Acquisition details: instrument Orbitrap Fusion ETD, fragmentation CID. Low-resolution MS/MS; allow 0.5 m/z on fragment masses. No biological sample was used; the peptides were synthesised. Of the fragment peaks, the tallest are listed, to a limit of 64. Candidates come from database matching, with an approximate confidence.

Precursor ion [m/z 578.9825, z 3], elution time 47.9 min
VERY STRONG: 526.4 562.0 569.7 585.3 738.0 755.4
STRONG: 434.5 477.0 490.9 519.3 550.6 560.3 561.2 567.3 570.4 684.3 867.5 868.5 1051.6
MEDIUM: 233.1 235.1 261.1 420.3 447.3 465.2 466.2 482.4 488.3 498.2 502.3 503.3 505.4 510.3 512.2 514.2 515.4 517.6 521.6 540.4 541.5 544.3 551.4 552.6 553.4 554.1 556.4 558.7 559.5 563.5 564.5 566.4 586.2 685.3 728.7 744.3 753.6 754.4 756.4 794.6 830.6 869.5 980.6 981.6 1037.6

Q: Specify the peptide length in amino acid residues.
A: A total of 16 residues.

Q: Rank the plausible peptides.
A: FLENHLLLAVPHFGAG
Conf.: confident, 99%

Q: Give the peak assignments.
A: y5 (488.3), y6 (585.3), y7 (684.3), y8 (755.4), y9 (868.5), y14++ (738.0), y15++ (794.6), b2 (261.1), b6 (754.4), b7 (867.5), b8 (980.6), b8++ (490.9), b9 (1051.6), b9++ (526.4), b15++ (830.6), a2 (233.1), b7++ or y9++ (434.5), y6 iso1 (586.2), y7 iso1 (685.3), y8 iso1 (756.4), y9 iso1 (869.5)